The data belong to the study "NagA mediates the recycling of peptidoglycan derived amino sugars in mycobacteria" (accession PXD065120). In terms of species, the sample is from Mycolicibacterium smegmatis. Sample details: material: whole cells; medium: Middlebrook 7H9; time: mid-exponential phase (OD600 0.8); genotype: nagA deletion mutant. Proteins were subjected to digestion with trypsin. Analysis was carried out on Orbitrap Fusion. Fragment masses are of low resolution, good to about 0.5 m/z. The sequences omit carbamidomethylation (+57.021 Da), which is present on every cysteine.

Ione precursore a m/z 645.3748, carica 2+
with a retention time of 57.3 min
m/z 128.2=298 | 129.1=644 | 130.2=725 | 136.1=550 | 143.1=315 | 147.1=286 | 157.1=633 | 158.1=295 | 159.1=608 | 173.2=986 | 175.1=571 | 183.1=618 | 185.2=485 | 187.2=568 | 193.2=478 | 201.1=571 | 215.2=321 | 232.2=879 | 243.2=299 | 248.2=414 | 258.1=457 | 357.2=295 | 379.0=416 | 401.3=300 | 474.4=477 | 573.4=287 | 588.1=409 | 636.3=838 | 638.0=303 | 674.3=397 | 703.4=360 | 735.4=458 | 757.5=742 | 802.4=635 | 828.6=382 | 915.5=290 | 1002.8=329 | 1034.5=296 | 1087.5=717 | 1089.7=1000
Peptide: VTSSSALAVVSIR, 0.99
Modified residues: none; Error: -0.0 ppm; Share of listed intensity explained: 40%; Backbone bonds with an ion: 7 of 12; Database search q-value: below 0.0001; Source protein: ThiF family protein (MSMEG_2198, A0QUG4); Position in protein: 610-622; Species: Mycolicibacterium smegmatis
Labelled peaks: {"157.1": "y1-18", "173.2": "a2", "175.1": "y1", "183.1": "b2-18", "201.1": "b2", "357.2": "b4-18", "474.4": "y4", "573.4": "y5", "636.3": "parent-18(2+)", "757.5": "y7", "828.6": "y8", "915.5": "b10 or y9", "1002.8": "y10", "1089.7": "y11"}